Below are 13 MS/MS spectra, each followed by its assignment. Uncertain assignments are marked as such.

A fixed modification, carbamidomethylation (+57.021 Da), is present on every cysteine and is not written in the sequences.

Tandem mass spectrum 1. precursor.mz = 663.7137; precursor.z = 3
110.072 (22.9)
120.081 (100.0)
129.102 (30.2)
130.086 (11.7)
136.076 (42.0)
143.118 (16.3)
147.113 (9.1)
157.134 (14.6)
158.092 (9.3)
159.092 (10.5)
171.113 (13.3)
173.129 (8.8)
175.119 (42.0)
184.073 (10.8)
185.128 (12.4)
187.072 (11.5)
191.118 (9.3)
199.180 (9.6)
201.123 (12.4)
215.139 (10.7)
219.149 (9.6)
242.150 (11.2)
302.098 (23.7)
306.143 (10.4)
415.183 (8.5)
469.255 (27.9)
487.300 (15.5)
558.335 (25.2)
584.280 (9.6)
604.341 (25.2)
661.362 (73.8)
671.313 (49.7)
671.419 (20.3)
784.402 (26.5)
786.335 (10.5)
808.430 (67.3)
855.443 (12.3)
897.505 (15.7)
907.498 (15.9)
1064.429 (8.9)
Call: LNKEELIGLAVFGGSAITR selected as M+1 90%
Chemical formula: C89H150N24O27
Theoretical neutral mass: 1987.1102 Da
Protein match: ATP-dependent (S)-NAD(P)H-hydrate dehydratase (NCU02513, Q7SHU9)
Protein positions: 297-315
Identified fragments:
- 120.081: imm(F)
- 661.362: y7
- 808.430: y8
- 175.119: y1
- 604.341: y6
- 907.498: y9
- 897.505: b8
- 242.150: int GLA
- 158.092: y1-NH3

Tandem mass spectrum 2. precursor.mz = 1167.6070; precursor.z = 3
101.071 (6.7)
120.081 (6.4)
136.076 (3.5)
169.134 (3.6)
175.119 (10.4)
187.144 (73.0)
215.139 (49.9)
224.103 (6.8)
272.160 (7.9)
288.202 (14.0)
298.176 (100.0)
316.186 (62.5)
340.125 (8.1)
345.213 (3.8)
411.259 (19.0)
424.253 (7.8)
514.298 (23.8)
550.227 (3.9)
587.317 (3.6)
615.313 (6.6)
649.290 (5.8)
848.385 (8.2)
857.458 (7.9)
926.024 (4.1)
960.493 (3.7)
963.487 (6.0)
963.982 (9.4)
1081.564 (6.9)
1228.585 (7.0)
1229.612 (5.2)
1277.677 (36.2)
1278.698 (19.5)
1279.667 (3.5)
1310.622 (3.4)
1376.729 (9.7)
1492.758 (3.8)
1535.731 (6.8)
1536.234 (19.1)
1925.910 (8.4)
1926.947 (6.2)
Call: TITIPSGPLYSTGGEVPAEHDVPVSHTLEPELR selected as M+2 90%
Chemical formula: C155H244N40O52
Theoretical neutral mass: 3497.7678 Da
Protein match: Ribosome assembly factor mrt4 (mrt4, Q7S302)
Protein positions: 134-166
Identified fragments:
- 298.176: b3-H2O
- 187.144: a2
- 316.186: b3
- 215.139: b2
- 1277.677: y11
- 514.298: y4
- 1536.234: y29²⁺ iso1
- 411.259: b4-H2O
- 288.202: y2
- 175.119: y1
- 1376.729: y12
- 963.982: y17²⁺ iso1
- 857.458: y7
- 1228.585: y23²⁺
- 1081.564: y9
- 1535.731: y29²⁺
- 615.313: int PSGPLY
- 963.487: y17²⁺
- 649.290: int PAEHDV
- 550.227: int PAEHD
- 136.076: imm(Y)

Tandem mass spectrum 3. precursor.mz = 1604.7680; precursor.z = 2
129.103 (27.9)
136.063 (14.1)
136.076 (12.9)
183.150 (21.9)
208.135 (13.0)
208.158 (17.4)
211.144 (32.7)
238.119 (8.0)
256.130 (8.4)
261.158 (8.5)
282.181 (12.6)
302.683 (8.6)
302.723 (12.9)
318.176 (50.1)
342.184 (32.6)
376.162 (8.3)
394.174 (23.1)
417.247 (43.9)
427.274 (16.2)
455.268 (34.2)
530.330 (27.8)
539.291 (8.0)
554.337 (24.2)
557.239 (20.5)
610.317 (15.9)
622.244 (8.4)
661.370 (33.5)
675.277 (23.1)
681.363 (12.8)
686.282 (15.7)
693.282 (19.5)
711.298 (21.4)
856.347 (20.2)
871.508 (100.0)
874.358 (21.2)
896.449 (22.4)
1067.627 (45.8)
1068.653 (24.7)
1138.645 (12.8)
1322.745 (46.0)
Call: ESTSSPSAYPGSSPLAAT[+79.9663]NPSAPVPIMLVGNK selected as M+1 25% / ESTSS[+79.9663]PSAYPGSSPLAATNPSAPVPIMLVGNK selected as M+1 20% / ESTSSPSAYPGSS[+79.9663]PLAATNPSAPVPIMLVGNK selected as M+1 20% / ESTS[+79.9663]SPSAYPGSSPLAATNPSAPVPIMLVGNK selected as M+1 5%
These differ only in where the modification sits.
Identified fragments for the leading candidate:
- 871.508: y8
- 318.176: y3
- 1322.745: y13
- 1067.627: y10
- 417.247: y4
- 455.268: int PIML
- 661.370: y6
- 211.144: int PL
- 342.184: int PIM
- 129.103: y1-H2O
- 530.330: y5
- 554.337: int PIMLV
- 183.150: int PL-CO
- 136.076: imm(Y)
- 1138.645: y11
- 282.181: int PLA
- 261.158: y2
- 256.130: int PSA
- 238.119: int PSA-H2O

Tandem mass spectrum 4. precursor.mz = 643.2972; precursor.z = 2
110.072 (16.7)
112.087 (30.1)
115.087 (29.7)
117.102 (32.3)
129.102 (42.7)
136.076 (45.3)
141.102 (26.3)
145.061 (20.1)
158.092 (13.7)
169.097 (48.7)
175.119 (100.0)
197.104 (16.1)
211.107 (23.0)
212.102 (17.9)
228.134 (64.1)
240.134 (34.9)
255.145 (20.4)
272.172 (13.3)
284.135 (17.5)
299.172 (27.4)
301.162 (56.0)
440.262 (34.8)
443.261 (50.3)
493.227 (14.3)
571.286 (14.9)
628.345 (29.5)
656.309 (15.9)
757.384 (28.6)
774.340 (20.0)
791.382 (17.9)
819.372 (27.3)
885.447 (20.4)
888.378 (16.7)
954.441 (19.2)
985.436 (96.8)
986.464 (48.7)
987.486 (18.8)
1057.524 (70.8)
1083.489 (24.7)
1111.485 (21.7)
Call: unknown

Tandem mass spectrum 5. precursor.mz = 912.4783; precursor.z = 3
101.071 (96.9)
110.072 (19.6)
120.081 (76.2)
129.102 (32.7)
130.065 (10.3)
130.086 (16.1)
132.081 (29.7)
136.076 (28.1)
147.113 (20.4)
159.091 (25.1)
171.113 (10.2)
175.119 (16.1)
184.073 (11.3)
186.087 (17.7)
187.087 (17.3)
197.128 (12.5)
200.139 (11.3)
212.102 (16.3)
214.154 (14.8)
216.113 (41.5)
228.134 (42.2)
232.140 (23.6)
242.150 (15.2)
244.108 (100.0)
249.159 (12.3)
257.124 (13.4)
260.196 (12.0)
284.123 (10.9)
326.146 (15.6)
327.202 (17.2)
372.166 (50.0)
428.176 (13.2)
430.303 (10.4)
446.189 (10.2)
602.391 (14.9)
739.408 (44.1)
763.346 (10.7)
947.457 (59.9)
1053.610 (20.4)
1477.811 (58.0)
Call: GWQLGSDSVVQVPNNVSNHLTAGLLK selected as M+2 60% / GWQLGSDSVVQ[+0.9840]VPNNVSNHLTAGLLK selected as M+1 30%
The 1 Da shift has two readings: isotope or deamidation.
Protein match: Bud site selection protein 7 (NCU04511, Q7RY52)
Protein positions: 188-213
Identified fragments for the leading candidate:
- 244.108: b2
- 101.071: imm(Q)
- 1477.811: y14
- 372.166: b3
- 739.408: y14²⁺
- 228.134: int VQ
- 216.113: a2
- 129.102: y1-H2O
- 159.091: imm(W)
- 147.113: y1
- 1053.610: y10
- 110.072: imm(H)
- 327.202: int VVQ
- 212.102: int PN
- 130.086: y1-NH3
- 326.146: int PNN
- 242.150: int QL
- 602.391: y6
- 214.154: int QL-CO
- 197.128: int VP
- 260.196: y2
- 200.139: int VQ-CO
- 430.303: y4
- 171.113: int LG

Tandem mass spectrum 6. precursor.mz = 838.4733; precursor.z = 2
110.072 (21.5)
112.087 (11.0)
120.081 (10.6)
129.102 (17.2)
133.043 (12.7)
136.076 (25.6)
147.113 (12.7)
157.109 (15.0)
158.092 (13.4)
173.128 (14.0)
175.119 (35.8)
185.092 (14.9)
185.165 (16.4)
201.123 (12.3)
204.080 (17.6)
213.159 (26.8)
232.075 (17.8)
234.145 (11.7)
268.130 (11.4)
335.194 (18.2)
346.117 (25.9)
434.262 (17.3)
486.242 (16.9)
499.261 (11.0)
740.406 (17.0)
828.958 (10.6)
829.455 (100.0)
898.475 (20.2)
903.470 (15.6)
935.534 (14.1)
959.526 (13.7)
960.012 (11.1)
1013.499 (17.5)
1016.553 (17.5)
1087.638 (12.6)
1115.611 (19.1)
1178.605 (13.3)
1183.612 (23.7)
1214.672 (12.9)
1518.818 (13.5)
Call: RGLAVNEYLVVQGTR selected as M+1 99%
Chemical formula: C73H123N23O22
Theoretical neutral mass: 1673.9213 Da
Protein match: NADH:ubiquinone reductase (non-electrogenic) (nde-2, Q7S2Y9)
Protein positions: 410-424
Identified fragments:
- 829.455: precursor-NH3²⁺
- 175.119: y1
- 213.159: int LV
- 136.076: imm(Y)
- 1115.611: b10
- 1016.553: b9
- 740.406: b7
- 185.165: int LV-CO
- 903.470: b8
- 157.109: y1-H2O
- 935.534: y8
- 1518.818: y14
- 158.092: y1-NH3
- 1178.605: y10
- 1214.672: b11
- 112.087: imm(R-NH3)
- 828.958: precursor-H2O²⁺

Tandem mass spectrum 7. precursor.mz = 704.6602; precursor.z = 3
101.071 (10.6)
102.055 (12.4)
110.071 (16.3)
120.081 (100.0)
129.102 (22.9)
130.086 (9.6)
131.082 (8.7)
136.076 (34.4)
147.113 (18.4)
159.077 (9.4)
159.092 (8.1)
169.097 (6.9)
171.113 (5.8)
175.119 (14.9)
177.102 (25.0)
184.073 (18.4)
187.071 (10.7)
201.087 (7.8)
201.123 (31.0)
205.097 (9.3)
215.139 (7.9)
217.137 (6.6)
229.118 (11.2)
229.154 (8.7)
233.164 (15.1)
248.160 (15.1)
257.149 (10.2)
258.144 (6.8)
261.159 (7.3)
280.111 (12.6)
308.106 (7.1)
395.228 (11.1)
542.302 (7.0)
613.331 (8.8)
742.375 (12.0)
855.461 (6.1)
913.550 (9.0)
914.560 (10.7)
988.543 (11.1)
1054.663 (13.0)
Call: GFGEETGSTQFDIEAFFTK selected as M+1 90%
Chemical formula: C96H135N21O33
Theoretical neutral mass: 2109.9531 Da
Protein match: RNA-binding La domain-containing protein (NCU08295, Q7SA91)
Protein positions: 182-200
Identified fragments:
- 120.081: imm(F)
- 177.102: a2
- 129.102: y1-H2O
- 147.113: y1
- 248.160: y2
- 102.055: imm(E)
- 742.375: y6
- 395.228: y3
- 101.071: imm(Q)
- 130.086: y1-NH3
- 205.097: b2
- 613.331: y5
- 542.302: y4
- 855.461: y7

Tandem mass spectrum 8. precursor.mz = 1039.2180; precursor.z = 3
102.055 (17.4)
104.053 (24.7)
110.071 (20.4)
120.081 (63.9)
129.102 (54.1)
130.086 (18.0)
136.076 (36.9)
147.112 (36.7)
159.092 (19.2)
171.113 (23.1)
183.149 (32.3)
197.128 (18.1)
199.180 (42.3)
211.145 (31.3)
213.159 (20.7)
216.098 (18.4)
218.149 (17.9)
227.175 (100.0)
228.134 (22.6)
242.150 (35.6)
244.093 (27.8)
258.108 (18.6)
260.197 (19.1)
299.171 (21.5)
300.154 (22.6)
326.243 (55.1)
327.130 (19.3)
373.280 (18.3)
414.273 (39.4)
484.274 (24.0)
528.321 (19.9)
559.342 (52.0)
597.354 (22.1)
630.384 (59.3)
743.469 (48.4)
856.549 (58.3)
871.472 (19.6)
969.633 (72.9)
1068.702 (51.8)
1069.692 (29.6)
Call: LLVMASQQQESEMGDATNLVIILAGELLK selected as M+1 75% / LLVMASQQQESEMGDATN[+0.9840]LVIILAGELLK 10%
The 1 Da shift has two readings: isotope or deamidation.
Protein match: T-complex protein 1 subunit theta (NCU07567, Q7S1Y6)
Protein positions: 84-112
Identified fragments for the leading candidate:
- 227.175: b2
- 969.633: y9
- 630.384: y6
- 856.549: y8
- 326.243: b3
- 129.102: y1-H2O
- 559.342: y5
- 1068.702: y10
- 743.469: y7
- 199.180: a2
- 147.112: y1
- 242.150: int LAG
- 244.093: int GDA
- 104.053: imm(M)
- 228.134: int NL
- 300.154: int GEL
- 213.159: int LV
- 528.321: b5
- 871.472: b8
- 260.197: y2
- 258.108: int QE
- 216.098: int SQ
- 373.280: y3
- 130.086: y1-NH3
- 102.055: imm(E)

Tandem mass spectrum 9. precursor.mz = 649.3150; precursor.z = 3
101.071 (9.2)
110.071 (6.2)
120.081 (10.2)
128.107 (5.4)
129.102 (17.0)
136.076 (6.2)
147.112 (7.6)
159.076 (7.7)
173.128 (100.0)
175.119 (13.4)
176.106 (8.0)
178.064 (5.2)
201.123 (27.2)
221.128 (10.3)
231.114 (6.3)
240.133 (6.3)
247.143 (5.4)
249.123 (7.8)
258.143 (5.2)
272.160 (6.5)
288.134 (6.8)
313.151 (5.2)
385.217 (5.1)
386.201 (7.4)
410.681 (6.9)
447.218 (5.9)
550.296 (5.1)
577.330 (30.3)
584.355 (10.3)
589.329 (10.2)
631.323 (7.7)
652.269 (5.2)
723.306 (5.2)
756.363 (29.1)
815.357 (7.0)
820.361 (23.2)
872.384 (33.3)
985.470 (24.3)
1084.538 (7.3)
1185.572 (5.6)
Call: SIASSQGETVIGGSSHQGDK selected as M+1 90%
Chemical formula: C78H129N25O33
Theoretical neutral mass: 1943.9185 Da
Protein match: Calcium-transporting ATPase (nca-2, Q1K6I5)
Protein positions: 144-163
Identified fragments:
- 173.128: a2
- 872.384: y9
- 201.123: b2
- 985.470: y10
- 129.102: y1-H2O
- 101.071: imm(Q)
- 159.076: int AS
- 147.112: y1
- 1084.538: y11
- 815.357: y8
- 272.160: b3
- 110.071: imm(H)
- 447.218: y4
- 1185.572: y12

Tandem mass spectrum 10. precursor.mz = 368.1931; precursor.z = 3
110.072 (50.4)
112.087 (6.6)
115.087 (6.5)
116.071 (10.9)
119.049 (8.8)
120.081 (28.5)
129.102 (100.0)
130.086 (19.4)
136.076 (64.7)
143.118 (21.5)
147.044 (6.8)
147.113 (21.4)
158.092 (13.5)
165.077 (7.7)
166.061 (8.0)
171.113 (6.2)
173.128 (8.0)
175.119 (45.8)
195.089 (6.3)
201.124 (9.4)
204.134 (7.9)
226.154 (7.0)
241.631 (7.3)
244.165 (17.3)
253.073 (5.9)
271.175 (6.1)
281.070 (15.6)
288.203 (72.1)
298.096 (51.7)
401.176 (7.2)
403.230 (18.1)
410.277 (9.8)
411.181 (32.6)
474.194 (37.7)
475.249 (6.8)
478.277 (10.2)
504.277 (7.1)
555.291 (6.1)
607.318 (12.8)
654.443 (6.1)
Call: CHLVSTDLR selected as M+2 99%
Chemical formula: C45H77N15O15S
Theoretical neutral mass: 1099.5444 Da
Protein match: Oxidoreductase (NCU09821, Q7SCP6)
Protein positions: 108-116
Identified fragments:
- 288.203: y2
- 298.096: b2
- 110.072: imm(H)
- 175.119: y1
- 411.181: b3
- 403.230: y3
- 158.092: y1-NH3
- 504.277: y4
- 112.087: imm(R-NH3)
- 271.175: y2-NH3

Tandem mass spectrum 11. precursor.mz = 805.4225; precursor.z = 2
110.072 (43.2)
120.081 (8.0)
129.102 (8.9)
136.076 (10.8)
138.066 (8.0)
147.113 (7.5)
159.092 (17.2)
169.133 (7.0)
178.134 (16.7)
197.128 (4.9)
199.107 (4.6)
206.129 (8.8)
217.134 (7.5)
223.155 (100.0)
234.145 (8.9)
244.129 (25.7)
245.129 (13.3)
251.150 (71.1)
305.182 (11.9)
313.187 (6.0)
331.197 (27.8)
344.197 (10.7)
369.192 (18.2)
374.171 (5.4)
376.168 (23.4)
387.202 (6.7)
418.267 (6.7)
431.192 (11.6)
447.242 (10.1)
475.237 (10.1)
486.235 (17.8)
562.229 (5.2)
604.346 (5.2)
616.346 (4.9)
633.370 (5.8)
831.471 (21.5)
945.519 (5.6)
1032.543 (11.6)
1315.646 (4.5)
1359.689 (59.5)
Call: HLPTESNPTPALYR[+14.0157] 35%
Identified fragments:
- 223.155: a2
- 251.150: b2
- 1359.689: y12
- 110.072: imm(H)
- 831.471: y7
- 1032.543: y9
- 136.076: imm(Y)
- 633.370: y5
- 945.519: y8
- 616.346: y5-NH3
- 199.107: int PT

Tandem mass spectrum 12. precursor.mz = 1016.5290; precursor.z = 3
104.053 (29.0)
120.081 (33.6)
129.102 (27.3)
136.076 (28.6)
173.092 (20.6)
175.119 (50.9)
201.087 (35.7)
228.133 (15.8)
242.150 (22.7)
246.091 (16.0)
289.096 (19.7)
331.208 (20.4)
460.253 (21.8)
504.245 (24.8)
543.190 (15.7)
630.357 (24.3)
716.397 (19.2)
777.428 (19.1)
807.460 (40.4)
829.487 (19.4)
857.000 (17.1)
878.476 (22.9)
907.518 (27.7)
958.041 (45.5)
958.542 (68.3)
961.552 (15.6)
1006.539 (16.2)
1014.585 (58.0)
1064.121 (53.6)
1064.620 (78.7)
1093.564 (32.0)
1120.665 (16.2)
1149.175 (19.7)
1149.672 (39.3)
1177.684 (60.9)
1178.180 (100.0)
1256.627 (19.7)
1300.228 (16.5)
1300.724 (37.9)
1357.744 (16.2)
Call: GALFDVPYDKLVIACGAYSQTFGIEGVR selected as M+1 90%
Chemical formula: C139H212N34O41S
Theoretical neutral mass: 3045.5270 Da
Protein match: Pyridine nucleotide-disulfide oxidoreductase (ndi-1, Q7RXQ5)
Protein positions: 155-182
Identified fragments:
- 175.119: y1
- 120.081: imm(F)
- 1093.564: y10
- 136.076: imm(Y)
- 504.245: b5
- 630.357: y6
- 878.476: y8
- 242.150: b3
- 460.253: y4
- 331.208: y3
- 1256.627: y11
- 289.096: int ACG
- 716.397: b13²⁺
- 777.428: y7
- 1006.539: y9

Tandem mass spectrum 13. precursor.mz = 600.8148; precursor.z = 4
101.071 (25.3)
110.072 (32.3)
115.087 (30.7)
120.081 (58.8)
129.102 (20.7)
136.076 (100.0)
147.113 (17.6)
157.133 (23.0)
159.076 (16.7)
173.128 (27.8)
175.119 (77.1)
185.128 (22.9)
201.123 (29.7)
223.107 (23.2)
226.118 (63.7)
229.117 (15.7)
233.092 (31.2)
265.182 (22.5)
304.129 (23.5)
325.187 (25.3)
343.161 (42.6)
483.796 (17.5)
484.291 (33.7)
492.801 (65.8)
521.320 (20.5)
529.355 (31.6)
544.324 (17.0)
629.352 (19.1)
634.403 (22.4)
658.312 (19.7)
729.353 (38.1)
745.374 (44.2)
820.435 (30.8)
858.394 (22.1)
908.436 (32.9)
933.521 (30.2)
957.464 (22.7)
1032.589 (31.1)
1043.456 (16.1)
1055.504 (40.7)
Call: VTGRDEALDANPQVIFEHFLK selected as M+1 95%
Chemical formula: C108H167N29O33
Theoretical neutral mass: 2398.2281 Da
Protein match: Glycine cleavage system P protein (NCU02475, Q7SG89)
Protein positions: 554-574
Identified fragments:
- 120.081: imm(F)
- 729.353: b7
- 110.072: imm(H)
- 1032.589: y8
- 820.435: y6
- 933.521: y7
- 201.123: b2
- 173.128: a2
- 325.187: int PQV
- 101.071: imm(Q)
- 957.464: b9
- 129.102: y1-H2O
- 658.312: b6
- 629.352: y10²⁺
- 147.113: y1
- 544.324: y4

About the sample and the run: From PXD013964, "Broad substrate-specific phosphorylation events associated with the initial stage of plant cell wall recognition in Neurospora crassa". The origin of the sample is Neurospora crassa. Enzymatic digestion was performed using trypsin. Note that the instrument was Q Exactive.